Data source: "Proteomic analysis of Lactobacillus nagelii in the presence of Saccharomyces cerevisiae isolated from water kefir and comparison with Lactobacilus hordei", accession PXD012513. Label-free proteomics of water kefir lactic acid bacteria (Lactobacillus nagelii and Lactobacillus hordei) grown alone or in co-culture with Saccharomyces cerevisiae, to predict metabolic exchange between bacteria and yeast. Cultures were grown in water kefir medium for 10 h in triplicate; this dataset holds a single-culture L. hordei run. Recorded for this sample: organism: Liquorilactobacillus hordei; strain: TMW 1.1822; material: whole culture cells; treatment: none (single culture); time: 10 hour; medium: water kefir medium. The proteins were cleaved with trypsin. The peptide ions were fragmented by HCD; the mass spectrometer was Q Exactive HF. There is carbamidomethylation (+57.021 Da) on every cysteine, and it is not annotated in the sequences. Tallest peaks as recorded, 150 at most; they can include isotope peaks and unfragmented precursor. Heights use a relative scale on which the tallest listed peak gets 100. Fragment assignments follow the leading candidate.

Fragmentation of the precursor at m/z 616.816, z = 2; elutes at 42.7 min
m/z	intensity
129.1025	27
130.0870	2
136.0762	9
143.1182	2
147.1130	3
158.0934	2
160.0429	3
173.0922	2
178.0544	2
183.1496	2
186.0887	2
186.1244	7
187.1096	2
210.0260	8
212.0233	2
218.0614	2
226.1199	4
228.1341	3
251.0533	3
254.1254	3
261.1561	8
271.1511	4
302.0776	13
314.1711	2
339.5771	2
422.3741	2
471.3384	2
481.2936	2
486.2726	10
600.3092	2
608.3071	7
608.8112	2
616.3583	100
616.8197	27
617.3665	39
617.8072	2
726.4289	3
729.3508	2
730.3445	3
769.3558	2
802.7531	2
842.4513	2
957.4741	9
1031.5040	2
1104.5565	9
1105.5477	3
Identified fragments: 147.11 = y1 +K; 261.16 = y2 +N; 486.27 = y4 +PQ; 600.31 = y5 +N; 729.35 = y6 +E; 842.45 = y7 +L; 957.47 = y8 +D; 129.10 = y1-H2O; 130.09 = y1-NH3; 730.34 = b6-NH3; 608.31 = precursor-NH3²⁺; 616.82 = precursor²⁺; 608.81 = precursor-NH3²⁺ iso1
Putative peptide: KFDLENPQNK
Match confidence: 99%
Calculated monoisotopic mass: 1231.6197 Da
Intensity explained: 30%
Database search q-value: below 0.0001
From protein: GTP cyclohydrolase 1 type 2 homolog (BSQ49_06475, A0A3S6QU78)
Residues: 75-84